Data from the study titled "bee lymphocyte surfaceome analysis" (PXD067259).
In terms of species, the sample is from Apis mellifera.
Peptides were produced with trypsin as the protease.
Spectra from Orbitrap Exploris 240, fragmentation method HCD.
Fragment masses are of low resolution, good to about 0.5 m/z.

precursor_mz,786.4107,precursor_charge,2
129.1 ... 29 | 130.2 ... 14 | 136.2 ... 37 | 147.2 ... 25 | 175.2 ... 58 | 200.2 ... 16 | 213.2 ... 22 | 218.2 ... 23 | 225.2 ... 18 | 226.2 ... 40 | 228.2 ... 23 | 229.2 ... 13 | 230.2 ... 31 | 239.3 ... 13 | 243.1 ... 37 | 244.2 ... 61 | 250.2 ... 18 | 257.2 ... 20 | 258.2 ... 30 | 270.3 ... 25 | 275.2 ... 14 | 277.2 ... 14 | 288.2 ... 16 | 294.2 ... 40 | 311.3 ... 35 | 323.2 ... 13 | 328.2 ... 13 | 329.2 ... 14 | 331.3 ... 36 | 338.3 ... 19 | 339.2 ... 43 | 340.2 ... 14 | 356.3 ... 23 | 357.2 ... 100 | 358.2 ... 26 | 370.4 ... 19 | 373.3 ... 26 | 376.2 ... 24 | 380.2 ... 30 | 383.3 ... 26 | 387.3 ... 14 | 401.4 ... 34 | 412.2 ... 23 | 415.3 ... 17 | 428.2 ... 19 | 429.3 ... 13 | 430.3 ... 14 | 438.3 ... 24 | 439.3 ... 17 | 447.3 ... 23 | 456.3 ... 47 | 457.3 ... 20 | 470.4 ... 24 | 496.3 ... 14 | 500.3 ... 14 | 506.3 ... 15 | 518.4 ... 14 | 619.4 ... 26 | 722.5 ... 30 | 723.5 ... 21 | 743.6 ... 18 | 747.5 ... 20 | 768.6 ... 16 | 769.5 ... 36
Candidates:
  QNLNNQLQTAATQK | high, 99%
Mods: none
Molecular formula: C64H110N22O24
Mass error: +0.3 ppm
Explained intensity: 31%
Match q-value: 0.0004
Protein: Apolipophorin-III-like protein (A4, A0A8U1C068)
Protein positions: 179-192
Organism: Apis mellifera
Neutral mass: 1570.807 Da
Order not shown by the fragments: N5-L7
Fragment annotation: 339.2 (b3-NH3) | 226.2 (b2-NH3) | 243.1 (b2) | 722.5 (y13²⁺) | 258.2 (y2-NH3) | 129.1 (y1-H2O) | 619.4 (y6) | 147.2 (y1) | 470.4 (b4) | 376.2 (y3) | 356.3 (b3) | 447.3 (y4) | 257.2 (y2-H2O) | 747.5 (y7) | 338.3 (b3-H2O) | 225.2 (b2-H2O) | 275.2 (y2) | 430.3 (y4-NH3) | 500.3 (y5-H2O) | 518.4 (y5) | 328.2 (a3)